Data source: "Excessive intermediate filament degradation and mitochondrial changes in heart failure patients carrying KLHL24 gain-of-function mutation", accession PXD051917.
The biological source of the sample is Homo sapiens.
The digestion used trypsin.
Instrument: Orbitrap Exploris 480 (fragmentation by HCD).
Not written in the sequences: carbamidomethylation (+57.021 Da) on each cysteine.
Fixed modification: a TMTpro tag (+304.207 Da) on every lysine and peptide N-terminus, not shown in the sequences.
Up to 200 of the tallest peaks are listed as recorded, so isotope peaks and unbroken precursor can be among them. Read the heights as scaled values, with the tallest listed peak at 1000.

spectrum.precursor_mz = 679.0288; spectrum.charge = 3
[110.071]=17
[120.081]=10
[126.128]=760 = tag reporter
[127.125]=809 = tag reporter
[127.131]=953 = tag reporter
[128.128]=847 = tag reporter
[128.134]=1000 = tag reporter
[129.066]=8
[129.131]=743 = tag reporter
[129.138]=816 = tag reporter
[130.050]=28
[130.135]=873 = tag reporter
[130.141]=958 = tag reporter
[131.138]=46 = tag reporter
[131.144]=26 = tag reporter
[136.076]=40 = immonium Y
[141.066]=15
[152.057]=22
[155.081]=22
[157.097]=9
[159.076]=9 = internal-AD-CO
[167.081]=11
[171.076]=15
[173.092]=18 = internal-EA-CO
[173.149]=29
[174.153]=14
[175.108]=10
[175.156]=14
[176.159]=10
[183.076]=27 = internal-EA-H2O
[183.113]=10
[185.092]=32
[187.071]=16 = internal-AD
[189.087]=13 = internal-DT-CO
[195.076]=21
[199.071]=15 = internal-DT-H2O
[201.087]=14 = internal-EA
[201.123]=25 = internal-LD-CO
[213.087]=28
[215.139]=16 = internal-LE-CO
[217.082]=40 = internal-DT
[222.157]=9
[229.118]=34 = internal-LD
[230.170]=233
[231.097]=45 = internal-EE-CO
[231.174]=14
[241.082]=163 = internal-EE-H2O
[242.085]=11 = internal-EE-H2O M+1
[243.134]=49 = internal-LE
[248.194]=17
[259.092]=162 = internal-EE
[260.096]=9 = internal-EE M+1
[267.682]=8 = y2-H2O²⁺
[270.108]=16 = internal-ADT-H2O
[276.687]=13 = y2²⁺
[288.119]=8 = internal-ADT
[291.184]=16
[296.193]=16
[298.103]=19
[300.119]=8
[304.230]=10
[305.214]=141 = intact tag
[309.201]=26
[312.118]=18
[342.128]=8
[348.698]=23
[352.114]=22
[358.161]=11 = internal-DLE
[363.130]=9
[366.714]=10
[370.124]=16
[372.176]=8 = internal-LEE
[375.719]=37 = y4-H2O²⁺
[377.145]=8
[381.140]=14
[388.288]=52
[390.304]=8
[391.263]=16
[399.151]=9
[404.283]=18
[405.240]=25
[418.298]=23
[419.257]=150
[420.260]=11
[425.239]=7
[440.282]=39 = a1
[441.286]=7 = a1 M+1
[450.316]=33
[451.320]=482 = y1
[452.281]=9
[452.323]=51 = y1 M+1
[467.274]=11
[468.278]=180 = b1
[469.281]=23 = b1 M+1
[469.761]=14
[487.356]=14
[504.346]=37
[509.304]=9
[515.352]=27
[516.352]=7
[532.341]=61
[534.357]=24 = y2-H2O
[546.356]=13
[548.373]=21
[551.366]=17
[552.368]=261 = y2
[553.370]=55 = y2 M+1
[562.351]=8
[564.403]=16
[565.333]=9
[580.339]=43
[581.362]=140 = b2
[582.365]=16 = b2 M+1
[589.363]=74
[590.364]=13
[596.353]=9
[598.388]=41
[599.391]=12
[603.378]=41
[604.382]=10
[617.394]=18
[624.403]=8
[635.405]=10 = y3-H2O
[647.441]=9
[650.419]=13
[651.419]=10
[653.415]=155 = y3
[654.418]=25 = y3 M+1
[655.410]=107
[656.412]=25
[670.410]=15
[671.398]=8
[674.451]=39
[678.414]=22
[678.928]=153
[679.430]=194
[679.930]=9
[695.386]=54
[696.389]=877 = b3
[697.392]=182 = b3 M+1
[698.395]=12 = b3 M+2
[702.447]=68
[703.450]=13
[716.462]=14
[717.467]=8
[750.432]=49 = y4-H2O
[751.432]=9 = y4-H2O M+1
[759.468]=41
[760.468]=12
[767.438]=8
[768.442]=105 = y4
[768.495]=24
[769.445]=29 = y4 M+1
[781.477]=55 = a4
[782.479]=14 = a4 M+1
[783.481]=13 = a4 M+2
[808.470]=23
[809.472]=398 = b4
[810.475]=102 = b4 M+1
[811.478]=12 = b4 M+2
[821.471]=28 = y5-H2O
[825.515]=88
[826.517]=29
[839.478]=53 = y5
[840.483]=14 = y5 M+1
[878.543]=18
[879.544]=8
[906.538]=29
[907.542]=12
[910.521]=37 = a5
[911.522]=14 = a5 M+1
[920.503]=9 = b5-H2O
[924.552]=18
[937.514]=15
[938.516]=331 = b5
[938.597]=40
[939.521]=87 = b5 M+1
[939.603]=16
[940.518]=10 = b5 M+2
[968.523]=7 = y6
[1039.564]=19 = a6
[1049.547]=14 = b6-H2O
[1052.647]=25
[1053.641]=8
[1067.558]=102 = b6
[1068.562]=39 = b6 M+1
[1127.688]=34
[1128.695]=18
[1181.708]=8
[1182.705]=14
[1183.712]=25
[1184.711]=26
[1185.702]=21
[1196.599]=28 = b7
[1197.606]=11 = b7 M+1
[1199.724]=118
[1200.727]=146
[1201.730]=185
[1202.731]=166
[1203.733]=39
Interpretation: YLDLEEEADTTK 0.99
Precursor error: -0.4 ppm
Protein match: BAG family molecular chaperone regulator 5 (BAG5, Q9UL15)
Residues: 255-266
Species: Homo sapiens
Neutral mass: 2034.065 Da